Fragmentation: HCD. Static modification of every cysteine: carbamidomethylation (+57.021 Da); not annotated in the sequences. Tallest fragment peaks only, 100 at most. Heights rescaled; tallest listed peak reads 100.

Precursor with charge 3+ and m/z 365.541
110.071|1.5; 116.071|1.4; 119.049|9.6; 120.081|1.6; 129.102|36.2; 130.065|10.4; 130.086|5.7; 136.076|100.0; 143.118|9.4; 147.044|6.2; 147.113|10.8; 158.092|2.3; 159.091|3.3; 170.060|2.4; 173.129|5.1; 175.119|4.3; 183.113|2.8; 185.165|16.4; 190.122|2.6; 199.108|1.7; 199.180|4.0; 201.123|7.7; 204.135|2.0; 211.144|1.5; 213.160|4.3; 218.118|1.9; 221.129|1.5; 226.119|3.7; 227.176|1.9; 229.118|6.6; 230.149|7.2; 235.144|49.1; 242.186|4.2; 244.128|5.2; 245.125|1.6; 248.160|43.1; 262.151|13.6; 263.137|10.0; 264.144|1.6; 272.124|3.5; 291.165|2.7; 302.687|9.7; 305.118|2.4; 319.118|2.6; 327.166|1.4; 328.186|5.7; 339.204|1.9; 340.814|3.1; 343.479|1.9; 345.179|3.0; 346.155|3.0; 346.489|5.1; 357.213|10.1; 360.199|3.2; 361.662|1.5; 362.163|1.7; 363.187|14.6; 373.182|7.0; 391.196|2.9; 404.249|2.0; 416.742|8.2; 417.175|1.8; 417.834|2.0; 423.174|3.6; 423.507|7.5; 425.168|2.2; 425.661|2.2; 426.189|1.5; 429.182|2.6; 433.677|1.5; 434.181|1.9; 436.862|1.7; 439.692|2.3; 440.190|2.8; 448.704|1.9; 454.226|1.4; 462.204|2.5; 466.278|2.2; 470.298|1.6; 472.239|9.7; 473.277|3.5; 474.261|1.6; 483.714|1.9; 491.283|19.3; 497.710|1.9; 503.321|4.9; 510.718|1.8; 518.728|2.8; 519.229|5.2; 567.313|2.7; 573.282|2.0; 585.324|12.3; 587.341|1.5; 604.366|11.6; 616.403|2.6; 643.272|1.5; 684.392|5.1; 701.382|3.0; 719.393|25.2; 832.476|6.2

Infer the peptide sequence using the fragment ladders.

The precursor, m/z 365.541 with charge state 3+, has neutral mass 1093.601 Da.

y fragments, read from the C-terminus, starting with one water and one proton (19.018):
y1 147.113: +128.095 = K
y2 248.160: +101.047 = T
y3 363.187: +115.027 = D
y4 491.283: +128.096 = K
y5 604.366: +113.083 = L/I
y6 719.393: +115.027 = D
y7 832.476: +113.083 = L/I
Gap from the last y ion to MH+: 262.13 = possibly V + Y

Together the steps give [262.13]LDLKDTK, with each open stretch written as its mass. Leu and Ile weigh the same, so both are written L.

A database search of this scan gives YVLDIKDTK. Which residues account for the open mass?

- YV: calculated 262.132, observed 262.13
Whole peptide: calculated 1093.602 Da, measured 1093.601.

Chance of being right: 99%
Ion assignments: 147.113: y1, 248.160: y2, 363.187: y3, 491.283: y4, 604.366: y5, 302.687: y5++, 719.393: y6, 360.199: y6++, 832.476: y7, 416.742: y7++, 466.278: y8++, 263.137: b2, 129.102: y1-H2O, 130.086: y1-NH3, 230.149: y2-H2O, 116.071: y2-NH3++, 345.179: y3-H2O, 587.341: y5-NH3, 701.382: y6-H2O, 245.125: b2-H2O, 235.144: a2, 185.165: int. VL-CO, 201.123: int. LD-CO, 213.160: int. VL, 229.118: int. LD, 242.186: int. IK, 244.128: int. KD, 328.186: int. VLD, 357.213: int. DIK, 470.298: int. LDIK, 472.239: int. DIKD, 136.076: imm Y